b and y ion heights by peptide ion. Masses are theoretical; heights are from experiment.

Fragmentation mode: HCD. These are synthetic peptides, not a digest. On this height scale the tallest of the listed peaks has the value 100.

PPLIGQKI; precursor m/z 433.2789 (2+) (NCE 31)
- 132.102|42 y1
- 195.113|26 b2
- 260.197|64 y2
- 308.197|58 b3
- 384.753|43 y7^2
- 421.281|60 b4
- 445.277|47 y4
- 478.302|36 b5
- 558.361|68 y5
- 606.361|62 b6
- 671.445|41 y6
- 734.456|38 b7
- 768.498|100 y7

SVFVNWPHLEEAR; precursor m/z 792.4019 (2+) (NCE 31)
- 175.119|8 y1
- 187.108|21 b2
- 246.156|13 y2
- 334.176|36 b3
- 375.199|5 y3
- 377.696|6 y6^2
- 426.222|8 y7^2
- 433.245|5 b4
- 484.243|2 b8^2
- 504.241|7 y4
- 519.262|4 y8^2
- 547.287|5 b5
- 576.283|3 y9^2
- 617.325|7 y5
- 625.817|4 y10^2
- 699.352|7 y11^2
- 733.367|4 b6
- 754.384|10 y6
- 851.437|100 y7
- 1037.516|21 y8
- 1151.559|32 y9
- 1250.628|11 y10
- 1397.696|5 y11

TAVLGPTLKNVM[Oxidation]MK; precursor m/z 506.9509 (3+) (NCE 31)
- 147.113|13 y1
- 173.092|67 b2
- 272.160|20 b3
- 278.153|9 y2
- 425.189|4 y3
- 490.767|1 y8^2
- 524.257|2 y4
- 539.293|33 y9^2
- 567.804|100 y10^2
- 624.346|84 y11^2
- 638.300|10 y5
- 673.880|67 y12^2
- 709.399|12 y13^2
- 766.395|13 y6
- 879.479|7 y7
- 980.527|5 y8
- 1077.579|4 y9
- 1134.601|11 y10

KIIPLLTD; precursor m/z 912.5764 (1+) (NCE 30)
- 235.092|5 y2
- 242.186|3 b2
- 348.177|14 y3
- 355.270|15 b3
- 452.323|5 b4
- 558.313|100 y5
- 565.407|16 b5
- 671.397|17 y6
- 678.491|20 b6
- 779.539|11 b7

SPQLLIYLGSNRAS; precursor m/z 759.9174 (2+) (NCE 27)
- 185.092|7 b2
- 313.151|21 b3
- 333.188|2 y3
- 426.235|57 b4
- 447.231|6 y4
- 534.263|14 y5
- 539.319|64 b5
- 591.284|73 y6
- 652.403|34 b6
- 667.875|3 y12^2
- 671.878|10 b12^2
- 704.369|43 y7
- 707.396|9 b13^2
- 716.401|9 y13^2
- 815.466|16 b7
- 867.432|100 y8
- 928.550|10 b8
- 980.516|86 y9
- 985.572|3 b9
- 1093.600|54 y10
- 1206.684|18 y11
- 1334.743|7 y12

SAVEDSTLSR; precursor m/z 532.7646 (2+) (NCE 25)
- 159.076|41 b2
- 175.119|3 y1
- 258.145|39 b3
- 262.151|9 y2
- 375.235|6 y3
- 387.187|11 b4
- 404.196|2 y7^2
- 453.730|62 y8^2
- 476.283|9 y4
- 489.249|3 y9^2
- 502.214|5 b5
- 563.315|22 y5
- 589.246|1 b6
- 678.342|67 y6
- 807.384|100 y7
- 906.453|35 y8

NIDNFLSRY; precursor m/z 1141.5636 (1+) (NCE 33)
- 228.134|10 b2
- 338.182|3 y2
- 343.161|6 b3
- 425.214|4 y3
- 457.204|11 b4
- 538.298|3 y4
- 604.273|24 b5
- 685.367|6 y5
- 717.357|5 b6
- 799.410|100 y6
- 914.437|4 y7
- 960.490|11 b8

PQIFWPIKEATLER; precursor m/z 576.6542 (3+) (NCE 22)
- 175.119|5 y1
- 226.119|46 b2
- 304.162|2 y2
- 339.203|15 b3
- 417.246|3 y3
- 423.738|13 y7^2
- 486.271|6 b4
- 518.293|7 y4
- 528.806|20 y9^2
- 570.316|12 b9^2
- 589.330|12 y5
- 605.835|6 b10^2
- 621.846|15 y10^2
- 672.350|15 b5
- 695.380|38 y11^2
- 718.373|20 y6
- 751.922|100 y12^2
- 769.403|2 b6
- 777.422|2 b13^2
- 815.951|31 y13^2
- 846.468|15 y7
- 882.487|10 b7
- 959.552|1 y8
- 1056.605|4 y9

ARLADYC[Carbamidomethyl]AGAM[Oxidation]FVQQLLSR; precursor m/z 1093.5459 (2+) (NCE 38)
- 175.119|28 y1
- 228.146|10 b2
- 262.151|5 y2
- 341.230|5 b3
- 375.235|8 y3
- 488.319|5 y4
- 527.294|100 b5
- 616.378|8 y5
- 690.357|8 b6
- 744.436|8 y6
- 843.505|5 y7
- 850.388|5 b7
- 978.446|5 b9
- 990.573|10 y8
- 1049.483|10 b10

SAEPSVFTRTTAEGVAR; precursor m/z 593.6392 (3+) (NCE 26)
- 159.076|18 b2
- 288.119|9 b3
- 402.246|2 y4
- 480.765|1 y9^2
- 531.289|6 y5
- 602.326|3 y6
- 604.823|19 y11^2
- 654.357|6 y12^2
- 697.873|10 y13^2
- 703.373|1 y7
- 746.399|100 y14^2
- 810.921|17 y15^2

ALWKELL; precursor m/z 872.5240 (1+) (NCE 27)
- 185.128|3 b2
- 371.208|21 b3
- 499.303|19 b4
- 502.324|25 y4
- 628.345|77 b5
- 688.403|24 y5
- 741.429|100 b6

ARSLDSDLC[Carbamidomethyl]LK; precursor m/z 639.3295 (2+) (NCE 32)
- 147.113|50 y1
- 228.146|6 b2
- 260.197|33 y2
- 315.178|3 b3
- 373.177|3 b7^2
- 420.228|24 y3
- 428.262|2 b4
- 429.719|10 b8^2
- 509.735|4 b9^2
- 533.312|31 y4
- 543.289|36 b5
- 630.321|24 b6
- 648.339|5 y5
- 735.371|17 y6
- 745.348|100 b7
- 850.398|7 y7
- 858.432|53 b8
- 963.482|5 y8
- 1018.462|48 b9
- 1050.514|11 y9
- 1131.546|21 b10

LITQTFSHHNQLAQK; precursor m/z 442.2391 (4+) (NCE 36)
- 147.113|100 y1
- 227.175|60 b2
- 275.171|51 y2
- 346.208|90 y3
- 419.730|39 y7^2
- 459.293|34 y4
- 488.260|34 y8^2
- 531.776|43 y9^2
- 587.351|17 y5
- 605.310|20 y10^2
- 655.834|64 y11^2
- 701.394|53 y6
- 770.387|18 y13^2
- 838.453|84 y7
- 975.512|19 y8
- 1062.544|20 y9
- 1209.612|10 y10
- 1310.660|7 y11

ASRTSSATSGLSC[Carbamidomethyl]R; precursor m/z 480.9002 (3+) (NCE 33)
- 159.076|1 b2
- 175.119|15 y1
- 268.136|6 y4^2
- 315.178|1 b3
- 331.167|3 b7^2
- 335.150|9 y2
- 340.163|5 y6^2
- 381.691|8 b8^2
- 422.182|95 y3
- 503.257|5 b5
- 535.266|37 y4
- 590.289|31 b6
- 592.287|100 y5
- 661.326|64 b7
- 679.319|77 y6
- 762.374|22 b8
- 780.367|15 y7
- 849.406|3 b9
- 906.428|16 b10